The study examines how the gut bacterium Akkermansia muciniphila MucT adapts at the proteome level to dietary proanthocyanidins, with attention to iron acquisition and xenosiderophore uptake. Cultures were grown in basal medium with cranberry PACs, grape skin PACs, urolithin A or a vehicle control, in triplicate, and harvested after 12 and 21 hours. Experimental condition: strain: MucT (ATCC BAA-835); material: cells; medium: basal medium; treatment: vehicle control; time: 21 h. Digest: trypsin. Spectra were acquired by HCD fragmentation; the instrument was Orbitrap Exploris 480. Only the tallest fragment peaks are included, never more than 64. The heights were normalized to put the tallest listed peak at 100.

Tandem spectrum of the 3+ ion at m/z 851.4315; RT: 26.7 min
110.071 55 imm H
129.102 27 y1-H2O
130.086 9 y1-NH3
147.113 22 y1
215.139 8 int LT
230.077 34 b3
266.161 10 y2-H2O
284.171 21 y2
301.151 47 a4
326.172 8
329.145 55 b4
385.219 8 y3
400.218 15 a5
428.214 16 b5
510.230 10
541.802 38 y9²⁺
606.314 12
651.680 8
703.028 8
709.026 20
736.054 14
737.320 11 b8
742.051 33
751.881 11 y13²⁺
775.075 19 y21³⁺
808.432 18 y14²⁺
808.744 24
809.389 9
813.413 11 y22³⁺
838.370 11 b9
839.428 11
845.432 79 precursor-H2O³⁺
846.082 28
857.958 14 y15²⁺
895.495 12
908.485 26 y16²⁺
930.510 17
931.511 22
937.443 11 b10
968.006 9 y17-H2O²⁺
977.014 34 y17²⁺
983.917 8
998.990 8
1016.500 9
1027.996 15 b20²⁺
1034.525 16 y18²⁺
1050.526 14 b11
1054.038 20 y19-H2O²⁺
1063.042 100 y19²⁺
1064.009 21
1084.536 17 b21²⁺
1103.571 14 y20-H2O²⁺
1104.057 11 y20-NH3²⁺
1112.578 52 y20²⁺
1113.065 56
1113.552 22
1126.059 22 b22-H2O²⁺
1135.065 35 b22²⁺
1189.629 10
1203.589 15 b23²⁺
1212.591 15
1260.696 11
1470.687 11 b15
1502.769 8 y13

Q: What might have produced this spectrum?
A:
1. GGDVVGDHTVIFASDGERLELTHK: 99%